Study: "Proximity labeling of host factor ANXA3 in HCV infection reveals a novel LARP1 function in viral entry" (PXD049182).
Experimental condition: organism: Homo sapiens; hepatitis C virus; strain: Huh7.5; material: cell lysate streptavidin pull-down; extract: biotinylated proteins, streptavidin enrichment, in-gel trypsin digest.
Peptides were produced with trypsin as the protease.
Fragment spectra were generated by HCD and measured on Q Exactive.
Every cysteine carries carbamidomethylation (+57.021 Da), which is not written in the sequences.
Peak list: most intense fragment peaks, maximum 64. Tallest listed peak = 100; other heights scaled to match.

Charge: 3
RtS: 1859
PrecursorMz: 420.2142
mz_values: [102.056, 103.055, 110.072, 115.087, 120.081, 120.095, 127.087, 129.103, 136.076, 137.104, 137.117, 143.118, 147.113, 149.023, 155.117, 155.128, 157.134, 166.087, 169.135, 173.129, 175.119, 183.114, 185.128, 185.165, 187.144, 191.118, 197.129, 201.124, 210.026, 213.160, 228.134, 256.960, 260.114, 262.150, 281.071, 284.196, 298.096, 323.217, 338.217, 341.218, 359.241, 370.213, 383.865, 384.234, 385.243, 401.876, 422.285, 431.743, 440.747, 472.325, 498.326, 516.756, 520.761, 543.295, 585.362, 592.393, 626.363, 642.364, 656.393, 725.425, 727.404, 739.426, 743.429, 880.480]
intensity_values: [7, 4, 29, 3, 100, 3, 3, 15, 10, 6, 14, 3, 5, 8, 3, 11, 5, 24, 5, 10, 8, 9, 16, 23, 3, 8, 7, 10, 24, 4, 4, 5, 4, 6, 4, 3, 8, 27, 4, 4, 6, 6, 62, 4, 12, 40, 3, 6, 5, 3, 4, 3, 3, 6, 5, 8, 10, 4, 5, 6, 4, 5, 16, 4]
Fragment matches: 185.128 y1 +R[+10.0083], 284.196 y2 +V, 385.243 y3 +T, 498.326 y4 +L, 585.362 y5 +S, 656.393 y6 +A, 743.429 y7 +S, 880.480 y8 +H, 440.747 y8^2+, 520.761 y9^2+ +C, 725.425 y7-H2O, 431.743 y8-H2O^2+, 191.118 a2, 110.072 H immonium, 120.081 F immonium
Peptide candidates:
1. FACHSASLTVR[+10.0083], 99%
Elemental formula: C47[13C]6H85N13[15N]4O16S
Calculated mass: 1257.6164 Da
Mass error: +3.5 ppm
Share of listed intensity explained: 33%
Protein match: Non-POU domain-containing octamer-binding protein (NONO, Q15233)
Measured neutral mass: 1257.621 Da
Order taken from the database: F1-A2